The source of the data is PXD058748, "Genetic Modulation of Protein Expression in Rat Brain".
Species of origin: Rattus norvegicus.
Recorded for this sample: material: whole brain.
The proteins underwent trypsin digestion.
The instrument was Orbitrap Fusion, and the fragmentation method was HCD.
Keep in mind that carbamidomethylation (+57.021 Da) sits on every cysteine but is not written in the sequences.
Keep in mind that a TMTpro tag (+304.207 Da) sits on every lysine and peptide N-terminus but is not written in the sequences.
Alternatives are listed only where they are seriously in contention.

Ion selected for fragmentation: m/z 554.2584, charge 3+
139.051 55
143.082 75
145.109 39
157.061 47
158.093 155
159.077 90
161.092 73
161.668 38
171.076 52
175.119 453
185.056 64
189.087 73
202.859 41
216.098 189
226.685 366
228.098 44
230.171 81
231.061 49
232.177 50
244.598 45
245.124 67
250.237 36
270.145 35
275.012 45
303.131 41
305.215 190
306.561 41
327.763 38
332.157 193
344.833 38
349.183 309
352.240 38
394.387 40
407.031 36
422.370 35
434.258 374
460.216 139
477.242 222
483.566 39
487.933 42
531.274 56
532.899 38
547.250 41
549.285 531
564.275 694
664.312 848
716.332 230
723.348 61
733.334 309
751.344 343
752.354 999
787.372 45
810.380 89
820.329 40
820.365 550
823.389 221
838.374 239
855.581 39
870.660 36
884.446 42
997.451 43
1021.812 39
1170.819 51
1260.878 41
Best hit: EDDSSASTSQSSR
Estimated confidence: 99%
Elemental formula: C57[13C]7H106N18[15N]2O31; Error: +1.5 ppm; Explained intensity: 79%; Bond coverage: 10 of 12; Taxon: Rattus norvegicus; Precursor neutral mass: 1659.753 Da; Order not fixed by the main ion series: S7-T8
Peaks accounted for: 175.119 y1; 349.183 y3; 477.242 y4; 564.275 y5; 752.354 y7; 823.389 y8; 997.451 y10; 434.258 b1; 549.285 b2; 664.312 b3; 751.344 b4; 838.374 b5; 158.093 y1-17; 245.124 y2-17; 332.157 y3-17; 460.216 y4-17; 547.250 y5-17; 531.274 b2-18; 733.334 b4-18; 820.365 b5-18; 723.348 a4; 810.380 a5; 159.077 SA internal; 161.092 ST-28 internal; 171.076 ST-18 internal; 189.087 ST internal; 216.098 SQ internal; 231.061 DD internal; 303.131 SQS internal; 305.215 cleaved tag